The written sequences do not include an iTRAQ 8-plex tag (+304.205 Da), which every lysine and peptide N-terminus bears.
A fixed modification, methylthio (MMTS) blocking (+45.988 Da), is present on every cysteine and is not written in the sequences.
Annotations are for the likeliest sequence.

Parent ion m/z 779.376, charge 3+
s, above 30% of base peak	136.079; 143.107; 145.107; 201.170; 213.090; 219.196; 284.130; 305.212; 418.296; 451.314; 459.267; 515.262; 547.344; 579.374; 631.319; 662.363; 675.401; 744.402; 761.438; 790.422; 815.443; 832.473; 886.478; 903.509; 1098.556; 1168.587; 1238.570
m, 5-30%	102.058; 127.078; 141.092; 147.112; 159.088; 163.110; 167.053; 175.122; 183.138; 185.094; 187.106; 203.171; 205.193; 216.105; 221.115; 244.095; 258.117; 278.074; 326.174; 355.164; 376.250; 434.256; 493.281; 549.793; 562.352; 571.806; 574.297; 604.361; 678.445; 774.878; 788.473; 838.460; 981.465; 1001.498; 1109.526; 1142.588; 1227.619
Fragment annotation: 175.12 y1, 459.27 y5, 574.30 y6, 631.32 y7, 744.40 y8, 815.44 y9, 886.48 y10, 1001.50 y11, 1098.56 y12, 1227.62 y13, 418.30 b1, 547.34 b2, 662.36 b3, 761.44 b4, 832.47 b5, 981.47 b6, 1109.53 b7, 1238.57 b8, 355.16 internal QEP, 305.21 cleaved tag
Candidates, best first:
* LEDVACQEPDAALGN[+0.9840]GGLGR (prob. 98%)
Modified residues: deamidation on N15 | Chemical formula: C89[13C]7H158N27[15N]O35S2 | Matched intensity: 42% | Order taken from the database: G16-G19

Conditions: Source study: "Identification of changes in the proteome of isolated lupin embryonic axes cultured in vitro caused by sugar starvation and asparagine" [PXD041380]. Organisms in this study: Lupinus albus and Lupinus mutabilis. Recorded for this sample: material: embryonic axes; time: 96 h in vitro culture; medium: Heller medium. Enzyme used for proteolysis: trypsin. Analysis was carried out on Q Exactive.